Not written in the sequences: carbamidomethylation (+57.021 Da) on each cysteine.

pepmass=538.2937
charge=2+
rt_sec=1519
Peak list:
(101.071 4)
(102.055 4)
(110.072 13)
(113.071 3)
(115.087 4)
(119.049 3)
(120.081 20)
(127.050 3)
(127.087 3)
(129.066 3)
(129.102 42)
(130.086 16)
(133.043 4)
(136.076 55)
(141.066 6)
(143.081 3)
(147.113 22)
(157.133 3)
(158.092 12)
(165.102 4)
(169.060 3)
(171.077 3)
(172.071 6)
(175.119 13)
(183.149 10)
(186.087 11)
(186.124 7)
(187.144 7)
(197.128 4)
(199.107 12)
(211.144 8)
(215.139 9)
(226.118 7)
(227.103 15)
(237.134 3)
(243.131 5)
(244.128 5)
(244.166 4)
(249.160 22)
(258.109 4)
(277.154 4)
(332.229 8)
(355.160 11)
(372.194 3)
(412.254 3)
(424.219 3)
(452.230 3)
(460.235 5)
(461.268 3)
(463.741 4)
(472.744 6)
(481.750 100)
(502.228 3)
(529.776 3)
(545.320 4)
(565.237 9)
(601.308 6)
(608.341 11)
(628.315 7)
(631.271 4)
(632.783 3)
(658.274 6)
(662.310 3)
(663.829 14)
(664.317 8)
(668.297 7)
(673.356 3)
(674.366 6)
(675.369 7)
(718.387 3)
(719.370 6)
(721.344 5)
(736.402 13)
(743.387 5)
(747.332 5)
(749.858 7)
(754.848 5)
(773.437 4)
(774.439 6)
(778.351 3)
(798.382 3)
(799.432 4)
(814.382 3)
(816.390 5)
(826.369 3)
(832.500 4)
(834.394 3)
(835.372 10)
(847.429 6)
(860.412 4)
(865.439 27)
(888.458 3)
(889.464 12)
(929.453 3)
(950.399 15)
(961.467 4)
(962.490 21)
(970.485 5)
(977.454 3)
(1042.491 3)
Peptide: LPEQFEGKK
Certainty: 99%
Modified residues: none; Calculated monoisotopic mass: 1074.5710 Da; Precursor mass error: +1.8 ppm; Share of listed intensity explained: 42%; Backbone bonds with an ion: 7 of 8; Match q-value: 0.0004; Precursor neutral mass: 1074.573 Da; Order not shown by the fragments: G7-K8
Labelled peaks:
481.750: y8^2
129.102: y1-H2O
865.439: y7
147.113: y1
962.490: y8
120.081: F immonium
130.086: y1-NH3
736.402: y6
355.160: int(PEQ)
608.341: y5
183.149: a2
332.229: y3
211.144: b2
847.429: y7-H2O
719.370: y6-NH3
472.744: y8-H2O^2
102.055: E immonium
631.271: int(PEQFE)
101.071: Q immonium
424.219: y7-H2O^2
461.268: y4
502.228: int(PEQF)
529.776: precursor-NH3^2
718.387: y6-H2O

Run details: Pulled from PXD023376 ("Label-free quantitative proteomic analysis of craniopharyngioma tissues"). The sample was taken from Homo sapiens. Sample details: material: tumor tissue; clinical group: papillary craniopharyngioma. Proteins were digested with trypsin. The instrument was Q Exactive Plus, and the fragmentation method was HCD.